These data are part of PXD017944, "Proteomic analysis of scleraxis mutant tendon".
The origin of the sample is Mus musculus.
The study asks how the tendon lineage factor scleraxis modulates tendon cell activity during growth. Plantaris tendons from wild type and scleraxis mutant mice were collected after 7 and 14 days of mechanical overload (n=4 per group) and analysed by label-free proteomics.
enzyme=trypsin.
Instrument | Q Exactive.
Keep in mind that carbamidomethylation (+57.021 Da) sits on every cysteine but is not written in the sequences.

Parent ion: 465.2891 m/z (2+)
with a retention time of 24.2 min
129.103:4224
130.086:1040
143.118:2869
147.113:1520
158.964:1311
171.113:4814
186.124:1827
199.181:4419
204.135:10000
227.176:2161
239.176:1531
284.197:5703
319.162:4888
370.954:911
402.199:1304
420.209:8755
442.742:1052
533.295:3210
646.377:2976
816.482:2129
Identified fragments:
y2	204.135
y4	420.209
b3	284.197
y3	319.162
b2	171.113
int. IL-CO	199.181
y1-H2O	129.103
y5	533.295
y6	646.377
a2	143.118
int. IL	227.176
y8	816.482
y2-H2O	186.124
y1	147.113
y4-H2O	402.199
y1-NH3	130.086
Plausible peptides:
1. IGILITDGK - 95%
PTMs: none
Molecular formula: C42H76N10O13
Calculated monoisotopic mass: 928.5593 Da
Error: +4.6 ppm
Intensity explained: 93%
Backbone bonds with an ion: 8 of 8
Organism: Mus musculus
Precursor neutral mass: 928.564 Da
Stretches of unproven order: none